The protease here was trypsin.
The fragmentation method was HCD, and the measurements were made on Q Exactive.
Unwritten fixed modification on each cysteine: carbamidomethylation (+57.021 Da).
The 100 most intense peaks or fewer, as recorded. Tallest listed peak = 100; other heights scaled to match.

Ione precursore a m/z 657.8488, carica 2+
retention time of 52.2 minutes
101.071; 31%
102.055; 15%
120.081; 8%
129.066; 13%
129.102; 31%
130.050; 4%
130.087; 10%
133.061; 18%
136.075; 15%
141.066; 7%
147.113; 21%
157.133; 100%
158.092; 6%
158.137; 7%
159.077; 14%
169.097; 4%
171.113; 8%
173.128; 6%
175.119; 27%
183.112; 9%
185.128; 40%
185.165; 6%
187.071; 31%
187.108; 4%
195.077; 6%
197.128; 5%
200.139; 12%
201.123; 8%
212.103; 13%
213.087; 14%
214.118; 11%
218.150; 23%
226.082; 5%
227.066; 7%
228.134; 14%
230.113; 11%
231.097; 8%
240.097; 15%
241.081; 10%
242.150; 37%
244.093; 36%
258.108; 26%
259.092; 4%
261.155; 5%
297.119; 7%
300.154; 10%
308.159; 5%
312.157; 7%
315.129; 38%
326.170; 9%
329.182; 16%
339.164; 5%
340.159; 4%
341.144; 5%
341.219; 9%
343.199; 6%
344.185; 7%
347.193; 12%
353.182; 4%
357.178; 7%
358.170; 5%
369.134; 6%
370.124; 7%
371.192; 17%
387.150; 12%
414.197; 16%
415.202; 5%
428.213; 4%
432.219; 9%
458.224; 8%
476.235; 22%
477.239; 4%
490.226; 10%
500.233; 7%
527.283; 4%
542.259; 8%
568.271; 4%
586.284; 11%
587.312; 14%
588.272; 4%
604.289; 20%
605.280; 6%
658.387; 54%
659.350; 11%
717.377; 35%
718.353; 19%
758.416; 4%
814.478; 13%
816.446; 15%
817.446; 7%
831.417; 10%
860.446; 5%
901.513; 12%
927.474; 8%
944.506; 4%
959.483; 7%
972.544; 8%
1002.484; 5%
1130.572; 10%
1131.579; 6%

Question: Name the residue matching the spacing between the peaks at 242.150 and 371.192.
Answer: The residue matching the gap of 129.042 is glutamate (E), residue mass 129.043.

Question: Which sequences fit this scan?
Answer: ALGEQVIQEEAK (confidence 99%)

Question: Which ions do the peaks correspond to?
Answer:
- imm(Q), 101.071
- imm(E), 102.055
- y1-H2O, 129.102
- y1-NH3, 130.087
- y1, 147.113
- a2, 157.133
- a2 M+1, 158.137
- b2, 185.128
- y2-H2O, 200.139
- y2-NH3, 201.123
- y2, 218.150
- b3, 242.150
- int GEQ-H2O, 297.119
- int LGE, 300.154
- int GEQ, 315.129
- y3-H2O, 329.182
- int EQV-H2O, 339.164
- int QVI, 341.219
- a4, 343.199
- y3, 347.193
- b4-H2O, 353.182
- int EQV, 357.178
- b4, 371.192
- int QEE, 387.150
- int GEQV, 414.197
- int GEQV M+1, 415.202
- int LGEQ, 428.213
- y4-H2O, 458.224
- y4, 476.235
- y4 M+1, 477.239
- int IQEE, 500.233
- y5-H2O, 586.284
- y5, 604.289
- y6, 717.377
- y7, 816.446
- y7 M+1, 817.446
- y8-NH3, 927.474
- y8, 944.506
- y10, 1130.572
- y10 M+1, 1131.579
Another precursor seems to contribute: GATQQILDEADR, charge 2, m/z 658.83; its peaks: b2 129.066, y1 175.119, b3 230.113, b4 358.170, y4 490.226, y7 831.417, y8 959.483